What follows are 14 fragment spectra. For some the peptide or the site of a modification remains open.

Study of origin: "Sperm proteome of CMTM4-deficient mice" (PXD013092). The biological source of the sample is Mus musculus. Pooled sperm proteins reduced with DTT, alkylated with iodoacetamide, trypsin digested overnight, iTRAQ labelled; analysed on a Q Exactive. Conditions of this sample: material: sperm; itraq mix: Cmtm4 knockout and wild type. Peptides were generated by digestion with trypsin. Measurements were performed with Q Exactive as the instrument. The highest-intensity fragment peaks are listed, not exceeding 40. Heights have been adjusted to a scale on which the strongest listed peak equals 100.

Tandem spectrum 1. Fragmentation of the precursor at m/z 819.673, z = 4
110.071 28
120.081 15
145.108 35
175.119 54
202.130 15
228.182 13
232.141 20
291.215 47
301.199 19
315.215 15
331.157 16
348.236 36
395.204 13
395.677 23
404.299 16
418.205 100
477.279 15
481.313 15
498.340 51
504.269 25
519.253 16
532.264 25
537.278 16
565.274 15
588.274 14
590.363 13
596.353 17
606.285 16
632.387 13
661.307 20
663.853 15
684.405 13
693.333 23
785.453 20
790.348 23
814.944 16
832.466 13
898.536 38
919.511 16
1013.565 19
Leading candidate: (+144.10)-SYHEEFNPPK(+144.10)EPMK(+144.10)DDITGEPLIR picked at isotope +1 (confidence 80%) or (+144.10)-SYHEEFN(+0.98)PPK(+144.10)EPMK(+144.10)DDITGEPLIR (confidence 20%)
Deamidation and a 13C precursor both add about 1 Da.
Fragment ions (top candidate): 175.119 = y1+, 498.340 = y4+, 684.405 = y6+, 785.453 = y7+, 898.536 = y8+, 1013.565 = y9+, 814.944 = y13++, 232.141 = b1+, 395.204 = b2+, 532.264 = b3+, 661.307 = b4+, 331.157 = b4++, 790.348 = b5+, 395.677 = b5++, 481.313 = y4-NH3+, 504.269 = a3+, 596.353 = int PPK(+144.10)E, 110.071 = H immonium, 120.081 = F immonium, 145.108 = intact tag

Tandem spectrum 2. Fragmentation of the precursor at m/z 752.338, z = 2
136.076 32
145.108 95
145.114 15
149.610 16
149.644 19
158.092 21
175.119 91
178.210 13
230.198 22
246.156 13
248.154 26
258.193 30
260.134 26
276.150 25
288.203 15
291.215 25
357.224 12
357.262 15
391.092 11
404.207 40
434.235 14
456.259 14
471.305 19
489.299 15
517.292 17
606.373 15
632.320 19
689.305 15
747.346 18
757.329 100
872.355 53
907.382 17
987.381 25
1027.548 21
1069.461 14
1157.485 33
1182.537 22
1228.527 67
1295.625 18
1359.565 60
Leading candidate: (+144.10)-MAGIDDC(+57.02)YTSAR (confidence 99%)
Matched intensity: 64%; Backbone bonds with an ion: 10 of 11; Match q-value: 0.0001
Fragment ions: 175.119 = y1+, 246.156 = y2+, 434.235 = y4+, 757.329 = y6+, 872.355 = y7+, 987.381 = y8+, 1157.485 = y10+, 1228.527 = y11+, 276.150 = b1+, 404.207 = b3+, 517.292 = b4+, 632.320 = b5+, 747.346 = b6+, 907.382 = b7+, 158.092 = y1-NH3+, 248.154 = a1+, 489.299 = a4+, 391.092 = int DDC(+57.02), 136.076 = Y immonium, 145.108 = intact tag

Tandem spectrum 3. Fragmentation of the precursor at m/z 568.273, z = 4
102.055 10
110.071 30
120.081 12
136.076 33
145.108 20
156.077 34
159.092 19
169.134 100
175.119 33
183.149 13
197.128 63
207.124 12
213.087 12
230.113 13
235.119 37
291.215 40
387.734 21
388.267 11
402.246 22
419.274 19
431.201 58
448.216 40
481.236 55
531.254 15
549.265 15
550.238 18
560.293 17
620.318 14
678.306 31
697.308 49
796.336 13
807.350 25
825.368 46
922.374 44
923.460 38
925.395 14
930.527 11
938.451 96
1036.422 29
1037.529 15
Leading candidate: (+144.10)-MRSGQ(+0.98)C(+57.02)AAGAPVLQFTNC(+57.02)R picked at isotope +1 (confidence 75%) or (+144.10)-MRSGQC(+57.02)AAGAPVLQFTNC(+57.02)R picked at isotope +2 (confidence 15%)
Deamidation and a 13C precursor both add about 1 Da.
Fragment ions (top candidate): 175.119 = y1+, 550.238 = y4+, 697.308 = y5+, 825.368 = y6+, 938.451 = y7+, 1037.529 = y8+, 807.350 = y6-H2O+, 120.081 = F immonium, 145.108 = intact tag

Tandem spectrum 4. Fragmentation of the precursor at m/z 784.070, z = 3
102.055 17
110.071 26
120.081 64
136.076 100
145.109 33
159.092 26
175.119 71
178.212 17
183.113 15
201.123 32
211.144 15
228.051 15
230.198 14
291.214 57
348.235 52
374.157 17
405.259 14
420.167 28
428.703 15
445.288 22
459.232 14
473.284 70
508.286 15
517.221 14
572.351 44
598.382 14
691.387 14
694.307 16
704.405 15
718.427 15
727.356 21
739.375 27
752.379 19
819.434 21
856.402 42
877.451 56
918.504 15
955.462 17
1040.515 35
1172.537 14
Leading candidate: (+144.10)-C(+57.02)DPPLEVTDLFVDIQDGK(+144.10) picked at isotope +1 (confidence 99%)
Matched intensity: 35%; Backbone bonds with an ion: 10 of 17; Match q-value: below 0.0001
Fragment ions: 291.214 = y1+, 348.235 = y2+, 704.405 = y5+, 819.434 = y6+, 918.504 = y7+, 420.167 = b2+, 517.221 = b3+, 727.356 = b5+, 856.402 = b6+, 955.462 = b7+, 102.055 = E immonium, 120.081 = F immonium, 145.109 = intact tag

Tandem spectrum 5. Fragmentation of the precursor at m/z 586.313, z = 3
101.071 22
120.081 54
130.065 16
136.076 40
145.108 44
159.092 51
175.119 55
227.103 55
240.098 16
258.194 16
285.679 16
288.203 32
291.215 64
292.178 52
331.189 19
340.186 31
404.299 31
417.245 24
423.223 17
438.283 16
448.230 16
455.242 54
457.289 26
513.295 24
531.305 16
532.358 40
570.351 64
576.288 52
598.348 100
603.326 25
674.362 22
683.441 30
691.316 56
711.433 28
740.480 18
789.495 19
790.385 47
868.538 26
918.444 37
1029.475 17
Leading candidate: (+144.10)-LGPWIQQVDQSWR (confidence 99%)
Matched intensity: 46%; Backbone bonds with an ion: 9 of 12; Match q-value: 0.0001
Fragment ions: 175.119 = y1+, 448.230 = y3+, 576.288 = y4+, 691.316 = y5+, 790.385 = y6+, 918.444 = y7+, 258.194 = b1+, 598.348 = b4+, 711.433 = b5+, 1029.475 = y8-NH3+, 570.351 = a4+, 683.441 = a5+, 101.071 = Q immonium, 159.092 = W immonium, 145.108 = intact tag

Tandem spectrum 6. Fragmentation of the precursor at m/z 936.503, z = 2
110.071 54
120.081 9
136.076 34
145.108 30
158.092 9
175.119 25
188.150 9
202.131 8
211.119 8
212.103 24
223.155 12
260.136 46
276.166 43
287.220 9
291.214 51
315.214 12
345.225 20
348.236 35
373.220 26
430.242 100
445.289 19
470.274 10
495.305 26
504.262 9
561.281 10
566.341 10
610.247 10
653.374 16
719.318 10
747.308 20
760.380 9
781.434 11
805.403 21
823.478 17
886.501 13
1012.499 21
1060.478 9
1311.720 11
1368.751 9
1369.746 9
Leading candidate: (+144.10)-DIMGPQVTPVLSVDTR (confidence 90%)
Matched intensity: 31%; Backbone bonds with an ion: 7 of 15; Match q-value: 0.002
Fragment ions: 175.119 = y1+, 276.166 = y2+, 886.501 = y8+, 1311.720 = y12+, 1368.751 = y13+, 260.136 = b1+, 373.220 = b2+, 504.262 = b3+, 561.281 = b4+, 158.092 = y1-NH3+, 345.225 = a2+, 145.108 = intact tag, 1369.746 = y13+ M+1

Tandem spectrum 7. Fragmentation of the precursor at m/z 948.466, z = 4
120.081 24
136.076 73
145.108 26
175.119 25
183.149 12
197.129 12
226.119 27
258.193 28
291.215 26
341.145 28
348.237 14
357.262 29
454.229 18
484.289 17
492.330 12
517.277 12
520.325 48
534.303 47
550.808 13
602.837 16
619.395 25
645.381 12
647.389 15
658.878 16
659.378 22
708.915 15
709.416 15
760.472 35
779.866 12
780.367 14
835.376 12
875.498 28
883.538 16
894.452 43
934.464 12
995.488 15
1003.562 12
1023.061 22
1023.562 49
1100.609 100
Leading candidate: (+144.10)-LVYVC(+57.02)DPVMGDK(+144.10)WN(+0.98)GEGSMYVPQDLLPVYR picked at isotope +1 (confidence 85%)
Matched intensity: 66%; Backbone bonds with an ion: 12 of 29
Fragment ions: 175.119 = y1+, 534.303 = y4+, 647.389 = y5+, 760.472 = y6+, 875.498 = y7+, 1003.562 = y8+, 1100.609 = y9+, 550.808 = y9++, 258.193 = b1+, 357.262 = b2+, 520.325 = b3+, 619.395 = b4+, 894.452 = b6+, 517.277 = y4-NH3+, 492.330 = a3+, 197.129 = int PV, 226.119 = int PQ, 341.145 = int PQD, 454.229 = int PQDL, 136.076 = Y immonium, 145.108 = intact tag

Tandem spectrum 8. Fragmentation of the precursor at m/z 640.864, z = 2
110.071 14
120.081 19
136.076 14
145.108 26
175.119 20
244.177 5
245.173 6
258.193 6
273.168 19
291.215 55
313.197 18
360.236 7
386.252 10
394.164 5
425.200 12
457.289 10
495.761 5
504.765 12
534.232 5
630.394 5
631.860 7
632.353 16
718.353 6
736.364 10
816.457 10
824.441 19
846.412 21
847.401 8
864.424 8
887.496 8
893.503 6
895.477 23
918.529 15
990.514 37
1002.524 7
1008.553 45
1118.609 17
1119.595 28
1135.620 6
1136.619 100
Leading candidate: (+144.10)-QLAPIWDK(+144.10), carrying a sodium ion in place of a proton (+21.982 Da) at an undetermined site (confidence 90%)
Fragment ions: 291.215 = y1+, 824.441 = y5+, 895.477 = y6+, 1008.553 = y7+, 273.168 = b1+, 386.252 = b2+, 457.289 = b3+, 990.514 = b7+, 245.173 = a1+, 631.860 = p-H2O++, 632.353 = p-NH3++, 534.232 = int PIWD(+21.98), 145.108 = intact tag

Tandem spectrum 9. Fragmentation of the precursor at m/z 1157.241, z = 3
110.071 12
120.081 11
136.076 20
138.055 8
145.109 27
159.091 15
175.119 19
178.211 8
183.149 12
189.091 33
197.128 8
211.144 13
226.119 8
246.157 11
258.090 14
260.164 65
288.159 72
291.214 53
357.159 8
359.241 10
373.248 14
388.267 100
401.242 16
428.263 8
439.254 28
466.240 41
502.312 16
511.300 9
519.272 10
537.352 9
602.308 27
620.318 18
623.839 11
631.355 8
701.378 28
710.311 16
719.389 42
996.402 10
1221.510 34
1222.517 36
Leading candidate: (+144.10)-TIC(+57.02)TVPIIDVISGNTYEIIPQGGGDEDGYAR picked at isotope +2 (confidence 75%) or (+144.10)-TIC(+57.02)TVPIIDVISGN(+0.98)TYEIIPQGGGDEDGYAR picked at isotope +1 (confidence 10%)
Deamidation and a 13C precursor both add about 1 Da.
Fragment ions (top candidate): 175.119 = y1+, 466.240 = y4+, 710.311 = y6+, 996.402 = y10+, 1221.510 = y12+, 246.157 = b1+, 359.241 = b2+, 519.272 = b3+, 620.318 = b4+, 719.389 = b5+, 602.308 = b4-H2O+, 701.378 = b5-H2O+, 439.254 = int PIID, 136.076 = Y immonium, 145.109 = intact tag, 1222.517 = y12+ M+1

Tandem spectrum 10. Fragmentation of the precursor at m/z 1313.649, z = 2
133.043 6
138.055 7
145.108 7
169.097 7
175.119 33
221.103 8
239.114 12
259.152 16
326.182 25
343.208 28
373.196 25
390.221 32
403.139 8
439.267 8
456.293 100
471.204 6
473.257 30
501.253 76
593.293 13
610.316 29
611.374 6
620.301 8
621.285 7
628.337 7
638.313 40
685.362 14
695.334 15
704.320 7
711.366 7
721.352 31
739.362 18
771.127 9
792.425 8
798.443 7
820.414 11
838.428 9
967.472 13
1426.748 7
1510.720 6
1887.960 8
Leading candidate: (+144.10)-NNQHTVEMTLGGGAC(+57.02)IIGGDLPAR picked at isotope +1 (confidence 99%)
Matched intensity: 82%; Backbone bonds with an ion: 14 of 23; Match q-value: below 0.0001
Fragment ions: 175.119 = y1+, 343.208 = y3+, 456.293 = y4+, 628.337 = y6+, 685.362 = y7+, 798.443 = y8+, 1426.748 = y15+, 259.152 = b1+, 373.196 = b2+, 501.253 = b3+, 638.313 = b4+, 739.362 = b5+, 838.428 = b6+, 967.472 = b7+, 326.182 = y3-NH3+, 439.267 = y4-NH3+, 620.301 = b4-H2O+, 621.285 = b4-NH3+, 721.352 = b5-H2O+, 820.414 = b6-H2O+, 473.257 = a3+, 610.316 = a4+, 711.366 = a5+, 169.097 = int PA, 221.103 = int HT-H2O, 239.114 = int HT, 133.043 = C(cam) immonium, 145.108 = intact tag

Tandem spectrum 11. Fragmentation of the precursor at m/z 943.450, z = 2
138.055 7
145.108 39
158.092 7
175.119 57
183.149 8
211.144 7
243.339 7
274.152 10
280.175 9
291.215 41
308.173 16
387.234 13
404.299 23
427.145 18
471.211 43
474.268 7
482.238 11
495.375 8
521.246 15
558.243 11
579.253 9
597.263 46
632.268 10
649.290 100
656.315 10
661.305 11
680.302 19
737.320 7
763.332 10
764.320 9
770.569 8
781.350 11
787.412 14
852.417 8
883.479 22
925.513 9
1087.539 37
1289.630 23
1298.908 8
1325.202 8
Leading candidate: (+144.10)-YSSDTTPLLN(+0.98)GSSQDR (confidence 90%)
Matched intensity: 57%; Backbone bonds with an ion: 7 of 15; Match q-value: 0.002
Fragment ions: 175.119 = y1+, 649.290 = y6+, 764.320 = y7+, 1087.539 = y10+, 1289.630 = y12+, 308.173 = b1+, 482.238 = b3+, 597.263 = b4+, 158.092 = y1-NH3+, 632.268 = y6-NH3+, 579.253 = b4-H2O+, 680.302 = b5-H2O+, 781.350 = b6-H2O+, 280.175 = a1+, 183.149 = int PL-CO, 211.144 = int PL, 145.108 = intact tag

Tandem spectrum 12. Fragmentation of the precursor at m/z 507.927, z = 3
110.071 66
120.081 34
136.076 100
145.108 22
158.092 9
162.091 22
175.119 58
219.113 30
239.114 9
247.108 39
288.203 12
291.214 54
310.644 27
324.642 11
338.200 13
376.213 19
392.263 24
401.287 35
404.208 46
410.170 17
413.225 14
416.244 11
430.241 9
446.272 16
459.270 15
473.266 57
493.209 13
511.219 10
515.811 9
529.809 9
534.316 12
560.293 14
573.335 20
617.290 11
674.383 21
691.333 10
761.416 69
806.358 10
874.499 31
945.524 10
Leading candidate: (+144.10)-DDIEC(+57.02)PLGWK(+144.10) picked at isotope +1 (confidence 40%)
Fragment ions: 291.214 = y1+, 534.316 = y3+, 617.290 = b4+, 145.108 = intact tag

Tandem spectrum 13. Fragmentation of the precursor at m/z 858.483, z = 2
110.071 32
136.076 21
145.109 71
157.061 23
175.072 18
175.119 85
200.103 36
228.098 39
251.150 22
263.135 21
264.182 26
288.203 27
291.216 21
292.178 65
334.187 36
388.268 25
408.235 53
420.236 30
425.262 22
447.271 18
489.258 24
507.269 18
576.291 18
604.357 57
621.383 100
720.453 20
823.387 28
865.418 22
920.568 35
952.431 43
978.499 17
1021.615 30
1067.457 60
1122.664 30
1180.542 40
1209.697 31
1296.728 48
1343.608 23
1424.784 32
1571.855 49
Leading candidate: (+144.10)-FQSSTTSLVPVHLR (confidence 99%)
Matched intensity: 71%; Backbone bonds with an ion: 11 of 13; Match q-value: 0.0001
Fragment ions: 175.119 = y1+, 288.203 = y2+, 425.262 = y3+, 621.383 = y5+, 720.453 = y6+, 920.568 = y8+, 1021.615 = y9+, 1122.664 = y10+, 1209.697 = y11+, 1296.728 = y12+, 1424.784 = y13+, 292.178 = b1+, 420.236 = b2+, 507.269 = b3+, 408.235 = y3-NH3+, 604.357 = y5-NH3+, 489.258 = b3-H2O+, 576.291 = b4-H2O+, 865.418 = b7-H2O+, 978.499 = b8-H2O+, 264.182 = a1+, 157.061 = int SS-H2O, 175.072 = int SS, 251.150 = int HL, 334.187 = int PVH, 447.271 = int PVHL, 110.071 = H immonium, 145.109 = intact tag

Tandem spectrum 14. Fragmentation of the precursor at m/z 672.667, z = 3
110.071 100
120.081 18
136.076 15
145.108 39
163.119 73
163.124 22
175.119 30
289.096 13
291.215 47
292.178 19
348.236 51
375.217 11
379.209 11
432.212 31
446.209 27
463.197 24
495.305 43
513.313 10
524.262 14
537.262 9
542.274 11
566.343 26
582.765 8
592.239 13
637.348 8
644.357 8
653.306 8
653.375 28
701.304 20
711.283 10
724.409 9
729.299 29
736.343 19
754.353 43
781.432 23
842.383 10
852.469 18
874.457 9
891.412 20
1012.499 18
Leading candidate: (+144.10)-Q(-17.03)FSYTHIC(+57.02)AGASAFGK(+144.10) (confidence 70%)
Fragment ions: 291.215 = y1+, 348.236 = y2+, 495.305 = y3+, 566.343 = y4+, 653.375 = y5+, 724.409 = y6+, 781.432 = y7+, 852.469 = y8+, 1012.499 = y9+, 653.306 = b4+, 754.353 = b5+, 891.412 = b6+, 446.209 = b6++, 582.765 = b8++, 736.343 = b5-H2O+, 375.217 = a2+, 289.096 = int C(+57.02)AG, 110.071 = H immonium, 120.081 = F immonium, 136.076 = Y immonium, 145.108 = intact tag